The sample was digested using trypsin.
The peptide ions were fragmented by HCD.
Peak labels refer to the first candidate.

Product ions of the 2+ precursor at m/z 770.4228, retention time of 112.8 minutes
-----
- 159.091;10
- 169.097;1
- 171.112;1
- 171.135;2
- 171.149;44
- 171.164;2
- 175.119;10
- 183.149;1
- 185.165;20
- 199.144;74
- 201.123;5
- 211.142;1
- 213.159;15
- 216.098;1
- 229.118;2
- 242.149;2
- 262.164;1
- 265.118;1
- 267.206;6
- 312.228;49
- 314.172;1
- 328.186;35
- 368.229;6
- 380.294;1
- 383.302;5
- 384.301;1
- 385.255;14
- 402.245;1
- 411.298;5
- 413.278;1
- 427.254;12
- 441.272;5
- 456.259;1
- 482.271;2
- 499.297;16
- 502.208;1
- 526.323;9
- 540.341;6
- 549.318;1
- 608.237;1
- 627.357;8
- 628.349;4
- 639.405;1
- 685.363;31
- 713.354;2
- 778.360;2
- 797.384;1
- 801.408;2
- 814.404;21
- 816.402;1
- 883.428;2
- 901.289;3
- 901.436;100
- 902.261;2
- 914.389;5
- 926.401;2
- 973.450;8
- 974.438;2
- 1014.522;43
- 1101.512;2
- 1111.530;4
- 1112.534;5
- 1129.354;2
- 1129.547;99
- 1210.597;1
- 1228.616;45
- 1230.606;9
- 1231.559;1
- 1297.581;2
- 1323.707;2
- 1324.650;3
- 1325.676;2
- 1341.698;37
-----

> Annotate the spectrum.
y8 = 901.436; y10 = 1129.547; b2 = 199.144; b3 = 312.228; y11 = 1228.616; a2 = 171.149; y9 = 1014.522; y12 = 1341.698; int LVD = 328.186; y6 = 685.363; y7 = 814.404; int VL-CO = 185.165; y4 = 499.297; int VL = 213.159; y3 = 385.255; int VLVD = 427.254; y1 = 175.119; b5 = 526.323; y3-NH3 = 368.229; b4 = 411.298; int IS = 201.123; int LVDI = 441.272; a4 = 383.302; y10-H2O M+1 = 1112.534; y10-H2O = 1111.530; int DI = 229.118; y8-H2O = 883.428; y4-NH3 = 482.271; b6 = 639.405; int PI-CO = 183.149; y11-H2O = 1210.597; y7-NH3 = 797.384; int PI = 211.142

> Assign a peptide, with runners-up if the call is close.
VVLVDISEGENPIR
Estimated probability: 0.99

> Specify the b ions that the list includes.
b2, b3, b4, b5 and b6.

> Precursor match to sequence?
Computed m/z 770.4225, giving +0.4 ppm error.